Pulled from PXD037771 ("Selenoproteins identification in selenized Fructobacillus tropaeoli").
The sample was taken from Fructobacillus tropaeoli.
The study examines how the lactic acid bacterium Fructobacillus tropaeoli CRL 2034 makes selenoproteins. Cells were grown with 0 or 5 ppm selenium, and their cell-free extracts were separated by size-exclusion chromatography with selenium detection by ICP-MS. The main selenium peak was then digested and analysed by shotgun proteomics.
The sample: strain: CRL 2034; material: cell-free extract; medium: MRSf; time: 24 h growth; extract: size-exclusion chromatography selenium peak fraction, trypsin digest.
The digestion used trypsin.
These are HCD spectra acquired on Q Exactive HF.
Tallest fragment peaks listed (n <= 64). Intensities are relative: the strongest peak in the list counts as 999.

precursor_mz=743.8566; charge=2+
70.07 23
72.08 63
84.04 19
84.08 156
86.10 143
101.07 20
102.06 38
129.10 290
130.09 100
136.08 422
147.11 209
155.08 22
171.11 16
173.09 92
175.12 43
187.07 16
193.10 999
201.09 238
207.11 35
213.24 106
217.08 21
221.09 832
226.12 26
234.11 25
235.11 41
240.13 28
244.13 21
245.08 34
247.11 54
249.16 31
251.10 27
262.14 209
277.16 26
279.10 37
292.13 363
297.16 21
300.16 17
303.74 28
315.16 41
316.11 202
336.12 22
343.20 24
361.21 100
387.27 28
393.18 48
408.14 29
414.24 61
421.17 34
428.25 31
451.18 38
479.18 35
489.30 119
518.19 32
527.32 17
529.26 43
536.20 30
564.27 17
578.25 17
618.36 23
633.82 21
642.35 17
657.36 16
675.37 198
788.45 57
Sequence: GYAEDYLGEKVDK [confident, 99%]
Modifications: none; Elemental formula: C66H99N15O24; Calculated mass: 1485.6987 Da; Precursor error: -0.1 ppm; Bonds covered: 10 of 12; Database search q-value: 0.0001; Protein match: Chaperone protein DnaK (dnaK, A0ABN9YJH5); Location: 100-112; Species: Fructobacillus tropaeoli; Measured neutral mass: 1485.699 Da; Residues the ladder does not order: G1-Y2, G8-E9
Annotated peaks: 72.08: immonium V; 84.04: immonium E-H2O; 84.08: immonium K-NH3; 86.10: immonium L/I; 102.06: immonium E; 129.10: y1-H2O; 130.09: y1-NH3; 136.08: immonium Y; 147.11: y1; 171.11: internal LG; 173.09: internal AE-CO; 187.07: internal GE; 193.10: a2; 201.09: internal AE; 207.11: internal YA-CO; 217.08: internal ED-CO; 221.09: b2; 235.11: internal YA; 244.13: y2-H2O; 245.08: internal ED; 249.16: internal YL-CO; 251.10: internal DY-CO; 262.14: y2; 277.16: internal YL; 279.10: internal DY; 292.13: b3; 297.16: internal GEK-H2O; 300.16: internal LGE; 315.16: internal GEK; 316.11: internal AED; 343.20: y3-H2O; 361.21: y3; 393.18: a4; 408.14: internal EDY; 414.24: internal GEKV; 421.17: b4; 428.25: internal LGEK; 479.18: internal YAED; 489.30: y4; 518.19: b5-H2O; 536.20: b5; 633.82: y11(2+); 657.36: y6-H2O; 675.37: y6; 788.45: y7